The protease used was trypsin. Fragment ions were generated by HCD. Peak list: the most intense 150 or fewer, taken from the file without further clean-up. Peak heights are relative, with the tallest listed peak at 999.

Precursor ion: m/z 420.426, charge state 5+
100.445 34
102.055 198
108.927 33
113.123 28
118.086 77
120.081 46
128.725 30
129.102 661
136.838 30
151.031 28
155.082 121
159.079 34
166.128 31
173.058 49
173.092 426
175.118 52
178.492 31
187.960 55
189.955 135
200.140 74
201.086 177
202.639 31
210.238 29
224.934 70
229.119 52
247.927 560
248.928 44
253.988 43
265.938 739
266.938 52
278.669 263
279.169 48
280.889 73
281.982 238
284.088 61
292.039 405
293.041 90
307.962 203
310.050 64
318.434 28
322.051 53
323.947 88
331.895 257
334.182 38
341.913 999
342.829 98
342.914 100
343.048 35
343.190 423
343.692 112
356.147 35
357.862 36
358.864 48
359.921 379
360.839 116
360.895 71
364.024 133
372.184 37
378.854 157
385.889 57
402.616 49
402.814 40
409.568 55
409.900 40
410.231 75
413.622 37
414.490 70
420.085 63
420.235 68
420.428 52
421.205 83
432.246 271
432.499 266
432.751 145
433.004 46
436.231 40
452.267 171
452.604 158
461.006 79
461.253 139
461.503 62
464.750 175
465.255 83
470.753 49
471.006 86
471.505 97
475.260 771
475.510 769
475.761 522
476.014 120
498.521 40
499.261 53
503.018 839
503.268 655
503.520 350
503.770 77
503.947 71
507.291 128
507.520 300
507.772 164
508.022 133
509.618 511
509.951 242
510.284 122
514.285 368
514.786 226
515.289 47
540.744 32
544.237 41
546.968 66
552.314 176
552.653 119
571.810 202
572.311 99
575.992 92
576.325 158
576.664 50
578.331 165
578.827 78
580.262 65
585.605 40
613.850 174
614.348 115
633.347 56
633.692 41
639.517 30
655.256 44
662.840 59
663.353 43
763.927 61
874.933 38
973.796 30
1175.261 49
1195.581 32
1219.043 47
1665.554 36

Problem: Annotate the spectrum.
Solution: y13 3+ = 509.62, a2 = 173.09, y5 2+ = 343.19, y8 2+ = 514.29, y4 2+ = 278.67, y13 3+ 13C = 509.95, y8 2+ 13C = 514.79, imm. E = 102.06, b2 = 201.09, y14 3+ = 552.31, y7 2+ = 464.75, y10 2+ = 613.85, y11 3+ = 452.27, y9 2+ = 578.33, y15 3+ 13C = 576.33, y11 3+ 13C = 452.60, y13 3+ 13C2 = 510.28, y14 3+ 13C = 552.65, y10 2+ 13C = 614.35, y5 2+ 13C = 343.69, y15 3+ = 575.99, y7 2+ 13C = 465.26, y13 2+ = 763.93, y9 3+ = 385.89, y17 3+ = 633.35, y10 3+ = 409.57, y1 = 175.12, y15 3+ 13C2 = 576.66, y4 2+ 13C = 279.17, y8 2+ 13C2 = 515.29, y10 3+ 13C = 409.90, y5-H2O 2+ = 334.18, internal GDAK = 372.18

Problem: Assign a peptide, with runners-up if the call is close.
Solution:
  AEGDAKGDKAKVKDEPQRR | 99%

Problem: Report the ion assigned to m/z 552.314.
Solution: The peak at m/z 552.314 is y14 3+: the last 14 residues (KGDKAKVKDEPQRR), charge 3+.